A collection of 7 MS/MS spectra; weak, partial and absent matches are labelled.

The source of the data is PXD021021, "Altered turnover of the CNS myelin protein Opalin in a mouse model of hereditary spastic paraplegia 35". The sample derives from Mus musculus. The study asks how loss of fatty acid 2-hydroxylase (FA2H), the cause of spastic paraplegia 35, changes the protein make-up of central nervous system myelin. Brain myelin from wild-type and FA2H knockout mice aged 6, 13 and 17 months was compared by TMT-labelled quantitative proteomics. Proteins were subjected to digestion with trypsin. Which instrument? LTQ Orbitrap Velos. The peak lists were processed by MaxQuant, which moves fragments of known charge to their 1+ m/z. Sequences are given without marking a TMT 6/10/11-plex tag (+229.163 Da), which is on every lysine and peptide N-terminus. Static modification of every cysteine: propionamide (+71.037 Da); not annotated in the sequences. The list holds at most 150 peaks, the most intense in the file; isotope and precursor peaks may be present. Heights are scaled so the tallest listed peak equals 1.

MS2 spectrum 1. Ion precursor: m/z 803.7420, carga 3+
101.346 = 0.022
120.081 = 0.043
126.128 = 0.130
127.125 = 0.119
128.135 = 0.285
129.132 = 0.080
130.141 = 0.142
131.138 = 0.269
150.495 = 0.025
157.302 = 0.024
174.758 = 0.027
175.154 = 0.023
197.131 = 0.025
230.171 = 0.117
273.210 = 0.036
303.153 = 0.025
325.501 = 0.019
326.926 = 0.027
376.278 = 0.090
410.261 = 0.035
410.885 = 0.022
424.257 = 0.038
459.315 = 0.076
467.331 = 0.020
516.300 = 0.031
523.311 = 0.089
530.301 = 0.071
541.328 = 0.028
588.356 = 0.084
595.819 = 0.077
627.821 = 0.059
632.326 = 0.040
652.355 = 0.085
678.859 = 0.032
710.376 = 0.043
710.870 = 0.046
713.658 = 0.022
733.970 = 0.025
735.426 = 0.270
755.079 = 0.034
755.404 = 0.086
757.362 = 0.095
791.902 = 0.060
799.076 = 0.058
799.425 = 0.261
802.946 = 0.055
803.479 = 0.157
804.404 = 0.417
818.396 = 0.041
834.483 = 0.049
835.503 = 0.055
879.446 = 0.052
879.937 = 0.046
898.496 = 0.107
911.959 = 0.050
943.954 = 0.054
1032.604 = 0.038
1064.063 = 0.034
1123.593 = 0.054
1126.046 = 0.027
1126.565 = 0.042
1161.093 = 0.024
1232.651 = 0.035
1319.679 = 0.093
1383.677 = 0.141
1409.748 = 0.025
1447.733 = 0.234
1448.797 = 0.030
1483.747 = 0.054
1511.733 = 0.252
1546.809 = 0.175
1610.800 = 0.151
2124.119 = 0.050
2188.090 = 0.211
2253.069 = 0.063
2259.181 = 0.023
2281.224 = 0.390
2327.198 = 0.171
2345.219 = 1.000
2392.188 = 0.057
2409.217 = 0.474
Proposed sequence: KMEM[+15.9949]EMEQVFEM[+15.9949]K (85%) or KM[+15.9949]EMEMEQVFEM[+15.9949]K (10%)
The site of the modification is ambiguous.
Intensity explained: 49%
Annotation, taking the likeliest candidate: 376.278 y1, 523.311 y2, 652.355 y3, 799.425 y4, 898.496 y5, 424.257 b3^2, 1123.593 b5, 627.821 b6^2, 1383.677 b7, 1511.733 b8, 1610.800 b9, 879.446 b10^2, 943.954 b11^2, 459.315 y2-64, 588.356 y3-64, 735.426 y4-64, 1319.679 b7-64, 1447.733 b8-64, 1546.809 b9-64, 1483.747 a8, 2409.217 p, 120.081 imm F, 230.171 intact tag, 126.128 reporter, 127.125 reporter, 128.135 reporter, 129.132 reporter, 130.141 reporter, 131.138 reporter

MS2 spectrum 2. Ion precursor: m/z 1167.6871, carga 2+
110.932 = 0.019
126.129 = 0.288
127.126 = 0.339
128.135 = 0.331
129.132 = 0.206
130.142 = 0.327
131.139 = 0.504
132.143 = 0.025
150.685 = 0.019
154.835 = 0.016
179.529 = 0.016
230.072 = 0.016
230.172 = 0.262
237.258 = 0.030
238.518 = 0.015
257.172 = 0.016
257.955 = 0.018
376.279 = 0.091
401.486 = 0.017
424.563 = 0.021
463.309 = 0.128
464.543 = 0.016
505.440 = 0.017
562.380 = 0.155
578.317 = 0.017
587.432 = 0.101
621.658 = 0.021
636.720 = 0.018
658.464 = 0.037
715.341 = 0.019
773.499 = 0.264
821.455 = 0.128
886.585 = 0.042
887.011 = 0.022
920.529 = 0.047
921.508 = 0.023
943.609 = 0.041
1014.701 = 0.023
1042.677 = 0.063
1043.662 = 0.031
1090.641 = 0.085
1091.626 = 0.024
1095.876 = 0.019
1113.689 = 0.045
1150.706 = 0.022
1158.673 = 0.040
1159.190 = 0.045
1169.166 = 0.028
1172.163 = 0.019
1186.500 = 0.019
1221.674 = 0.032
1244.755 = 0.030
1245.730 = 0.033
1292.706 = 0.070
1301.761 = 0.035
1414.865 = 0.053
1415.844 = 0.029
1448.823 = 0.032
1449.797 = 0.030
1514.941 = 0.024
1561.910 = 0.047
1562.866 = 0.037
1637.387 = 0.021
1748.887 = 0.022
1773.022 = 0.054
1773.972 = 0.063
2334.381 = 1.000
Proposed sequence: KADIGVAMGIVGSDVSK (99%)
Intensity explained: 86%
Annotation: 376.279 y1, 463.309 y2, 562.380 y3, 821.455 y6, 920.529 y7, 1090.641 y9, 1221.674 y10, 1292.706 y11, 1448.823 y13, 1561.910 y14, 587.432 b1, 658.464 b2, 773.499 b3, 886.585 b4, 943.609 b5, 1042.677 b6, 1113.689 b7, 1244.755 b8, 1301.761 b9, 1414.865 b10, 1773.022 b14, 887.011 b14^2, 1158.673 p-18^2, 1159.190 p-17^2, 2334.381 p, 230.172 intact tag, 126.129 reporter, 127.126 reporter, 128.135 reporter, 129.132 reporter, 130.142 reporter, 131.139 reporter, 132.143 reporter iso1

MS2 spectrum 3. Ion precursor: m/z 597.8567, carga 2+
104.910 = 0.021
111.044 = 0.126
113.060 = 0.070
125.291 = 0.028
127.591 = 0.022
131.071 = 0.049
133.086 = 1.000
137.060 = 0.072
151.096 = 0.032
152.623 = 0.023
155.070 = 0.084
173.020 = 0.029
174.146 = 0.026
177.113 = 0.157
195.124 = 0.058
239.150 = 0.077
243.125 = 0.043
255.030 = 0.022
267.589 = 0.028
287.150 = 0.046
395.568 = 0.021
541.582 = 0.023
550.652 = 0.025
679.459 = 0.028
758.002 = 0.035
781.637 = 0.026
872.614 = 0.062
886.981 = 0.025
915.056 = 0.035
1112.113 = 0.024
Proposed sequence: no reliable match

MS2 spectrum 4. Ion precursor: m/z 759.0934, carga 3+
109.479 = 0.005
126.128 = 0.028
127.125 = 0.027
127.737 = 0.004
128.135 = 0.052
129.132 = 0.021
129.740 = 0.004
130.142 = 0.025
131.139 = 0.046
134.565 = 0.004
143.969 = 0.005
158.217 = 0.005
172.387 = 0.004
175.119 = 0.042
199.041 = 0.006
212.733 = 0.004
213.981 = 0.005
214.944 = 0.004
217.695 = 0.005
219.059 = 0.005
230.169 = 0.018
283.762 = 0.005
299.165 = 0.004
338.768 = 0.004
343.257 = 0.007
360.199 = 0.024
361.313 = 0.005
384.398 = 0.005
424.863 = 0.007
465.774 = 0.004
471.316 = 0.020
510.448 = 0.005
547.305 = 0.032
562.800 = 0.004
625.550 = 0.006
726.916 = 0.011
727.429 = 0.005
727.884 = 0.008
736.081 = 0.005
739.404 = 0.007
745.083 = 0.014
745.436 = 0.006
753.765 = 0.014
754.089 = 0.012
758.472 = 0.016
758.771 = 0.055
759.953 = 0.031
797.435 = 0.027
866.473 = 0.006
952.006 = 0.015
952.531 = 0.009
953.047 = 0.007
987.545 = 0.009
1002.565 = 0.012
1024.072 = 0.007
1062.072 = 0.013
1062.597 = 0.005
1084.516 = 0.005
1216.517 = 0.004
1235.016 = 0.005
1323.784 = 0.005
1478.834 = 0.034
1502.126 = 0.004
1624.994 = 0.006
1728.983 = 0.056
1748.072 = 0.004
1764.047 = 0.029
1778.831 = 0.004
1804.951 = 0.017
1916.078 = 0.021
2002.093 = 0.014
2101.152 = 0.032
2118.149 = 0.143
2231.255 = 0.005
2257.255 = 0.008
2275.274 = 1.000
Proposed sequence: IQPNDGPVFFKVDGQR (70%)
Annotation: 175.119 y1, 360.199 y3, 1478.834 y11, 1804.951 y14, 343.257 b1, 471.316 b2, 797.435 b5, 1916.078 b13, 2101.152 b15, 2275.274 p, 230.169 intact tag, 126.128 reporter, 127.125 reporter, 128.135 reporter, 129.132 reporter, 130.142 reporter, 131.139 reporter

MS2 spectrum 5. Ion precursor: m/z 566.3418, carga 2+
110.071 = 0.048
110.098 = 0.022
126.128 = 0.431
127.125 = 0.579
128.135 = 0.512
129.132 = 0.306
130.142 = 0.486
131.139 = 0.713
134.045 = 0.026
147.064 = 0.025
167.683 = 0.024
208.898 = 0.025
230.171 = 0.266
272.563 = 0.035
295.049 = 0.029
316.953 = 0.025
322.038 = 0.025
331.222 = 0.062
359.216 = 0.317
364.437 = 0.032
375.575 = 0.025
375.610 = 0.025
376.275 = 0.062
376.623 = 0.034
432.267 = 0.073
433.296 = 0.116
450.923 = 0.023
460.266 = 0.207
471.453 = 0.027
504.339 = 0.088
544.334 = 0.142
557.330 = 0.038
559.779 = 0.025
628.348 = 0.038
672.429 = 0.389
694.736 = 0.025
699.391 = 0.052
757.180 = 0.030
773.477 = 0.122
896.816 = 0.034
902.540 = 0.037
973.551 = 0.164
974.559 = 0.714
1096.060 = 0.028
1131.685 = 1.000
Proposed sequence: ETPAAGK (70%)
Annotation: 376.275 y1, 433.296 y2, 504.339 y3, 672.429 y5, 773.477 y6, 359.216 b1, 460.266 b2, 628.348 b4, 699.391 b5, 331.222 a1, 432.267 a2, 1131.685 p, 230.171 intact tag, 126.128 reporter, 127.125 reporter, 128.135 reporter, 129.132 reporter, 130.142 reporter, 131.139 reporter

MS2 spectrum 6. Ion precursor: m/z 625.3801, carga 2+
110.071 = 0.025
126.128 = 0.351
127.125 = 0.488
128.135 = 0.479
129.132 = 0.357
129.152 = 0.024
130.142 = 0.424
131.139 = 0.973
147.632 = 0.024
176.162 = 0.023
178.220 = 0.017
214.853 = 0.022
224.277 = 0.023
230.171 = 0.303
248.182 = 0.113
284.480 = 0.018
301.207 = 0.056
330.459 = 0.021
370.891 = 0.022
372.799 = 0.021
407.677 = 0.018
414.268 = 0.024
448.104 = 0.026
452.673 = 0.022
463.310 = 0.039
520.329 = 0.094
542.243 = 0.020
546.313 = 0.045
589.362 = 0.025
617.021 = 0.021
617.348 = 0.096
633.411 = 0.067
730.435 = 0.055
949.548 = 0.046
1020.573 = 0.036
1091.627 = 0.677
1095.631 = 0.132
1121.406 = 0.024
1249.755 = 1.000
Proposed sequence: AGSTALGSK (85%)
Intensity explained: 78%
Annotation: 463.310 y2, 520.329 y3, 633.411 y4, 949.548 y8, 301.207 b1, 546.313 b4, 617.348 b5, 730.435 b6, 1249.755 p, 230.171 intact tag, 126.128 reporter, 127.125 reporter, 128.135 reporter, 129.132 reporter, 130.142 reporter, 131.139 reporter

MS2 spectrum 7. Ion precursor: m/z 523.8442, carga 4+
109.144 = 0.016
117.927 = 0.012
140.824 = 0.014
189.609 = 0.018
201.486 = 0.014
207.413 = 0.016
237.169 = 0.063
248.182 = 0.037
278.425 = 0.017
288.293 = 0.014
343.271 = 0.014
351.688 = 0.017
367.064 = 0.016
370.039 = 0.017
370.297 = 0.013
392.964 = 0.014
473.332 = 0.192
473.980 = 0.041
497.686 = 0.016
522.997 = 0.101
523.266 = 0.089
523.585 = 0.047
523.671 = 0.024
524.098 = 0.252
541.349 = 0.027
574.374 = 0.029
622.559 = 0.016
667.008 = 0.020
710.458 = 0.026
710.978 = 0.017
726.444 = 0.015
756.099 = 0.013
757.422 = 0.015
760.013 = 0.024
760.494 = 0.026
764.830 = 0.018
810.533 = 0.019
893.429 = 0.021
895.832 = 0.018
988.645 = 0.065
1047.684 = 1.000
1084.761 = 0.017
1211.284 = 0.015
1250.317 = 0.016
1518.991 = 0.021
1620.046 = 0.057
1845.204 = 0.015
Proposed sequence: unknown